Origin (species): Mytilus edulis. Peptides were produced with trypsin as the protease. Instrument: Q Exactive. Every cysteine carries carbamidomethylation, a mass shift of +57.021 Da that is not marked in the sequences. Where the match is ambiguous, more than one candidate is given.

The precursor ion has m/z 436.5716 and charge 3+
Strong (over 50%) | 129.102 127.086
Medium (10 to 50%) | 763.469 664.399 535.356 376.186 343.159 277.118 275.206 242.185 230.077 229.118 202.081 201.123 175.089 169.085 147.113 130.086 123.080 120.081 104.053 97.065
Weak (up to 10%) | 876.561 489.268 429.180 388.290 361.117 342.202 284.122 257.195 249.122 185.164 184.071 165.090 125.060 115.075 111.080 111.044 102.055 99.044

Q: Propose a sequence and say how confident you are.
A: AMNDLVEFLKK [very strong]

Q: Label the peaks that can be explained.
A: 129.102 y1-18, 175.089 a2, 664.399 y5, 763.469 y6, 120.081 Imm-F, 343.159 int(NDL), 275.206 y2, 535.356 y4, 104.053 Imm-M, 147.113 y1, 130.086 y1-17, 376.186 int(VEF), 257.195 y2-18, 876.561 y7, 361.117 int(MND), 388.290 y3, 489.268 int(LVEF), 102.055 Imm-E, 342.202 int(LVE)

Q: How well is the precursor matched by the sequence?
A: Computed m/z 436.5724, giving -1.9 ppm error.

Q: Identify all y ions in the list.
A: y1, y2, y3, y4, y5, y6 and y7.